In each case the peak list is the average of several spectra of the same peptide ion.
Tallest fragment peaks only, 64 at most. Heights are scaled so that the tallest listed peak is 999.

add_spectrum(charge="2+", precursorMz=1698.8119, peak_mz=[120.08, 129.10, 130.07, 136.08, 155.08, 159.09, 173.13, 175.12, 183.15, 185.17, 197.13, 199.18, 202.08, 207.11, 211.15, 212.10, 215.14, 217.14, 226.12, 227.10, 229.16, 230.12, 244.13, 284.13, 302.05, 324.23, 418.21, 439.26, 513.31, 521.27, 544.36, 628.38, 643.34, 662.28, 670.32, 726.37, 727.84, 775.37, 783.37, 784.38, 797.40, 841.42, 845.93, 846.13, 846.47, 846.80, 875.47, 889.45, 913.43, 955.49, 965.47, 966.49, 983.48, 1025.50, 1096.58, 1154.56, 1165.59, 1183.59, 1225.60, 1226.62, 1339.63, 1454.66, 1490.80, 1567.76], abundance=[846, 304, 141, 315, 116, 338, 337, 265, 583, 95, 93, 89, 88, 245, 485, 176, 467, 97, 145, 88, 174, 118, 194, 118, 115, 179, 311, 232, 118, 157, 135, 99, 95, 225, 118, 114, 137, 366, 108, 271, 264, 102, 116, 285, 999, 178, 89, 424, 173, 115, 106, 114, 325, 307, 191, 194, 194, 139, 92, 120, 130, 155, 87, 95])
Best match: SLISMHGAWLSFSDAP[Oxidation]LLDNAELHIEDNER
Match probability: 99%
Cleavages seen: 15 of 29
Protein: ATP-binding protein Uup (uup, P43672)
Position in protein: 2-31
Taxon: Escherichia coli
Order not shown by the fragments: S1-G7, F12-L17, L23-H24, E26-D27, N28-E29
Annotation:
175.12,y1
418.21,y3
662.28,y5
775.37,y6
1025.50,y8
1154.56,y9
1225.60,y10
1339.63,y11
1454.66,y12
1567.76,y13
726.37,b7
797.40,b8
983.48,b9
1096.58,b10
1183.59,b11
965.47,b9-18
1165.59,b11-18
173.13,a2
955.49,a9
120.08,Imm-F
159.09,Imm-W
966.49,b9-18 isotope

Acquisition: The sample under study is from Escherichia coli. Note that fragmentation was by HCD.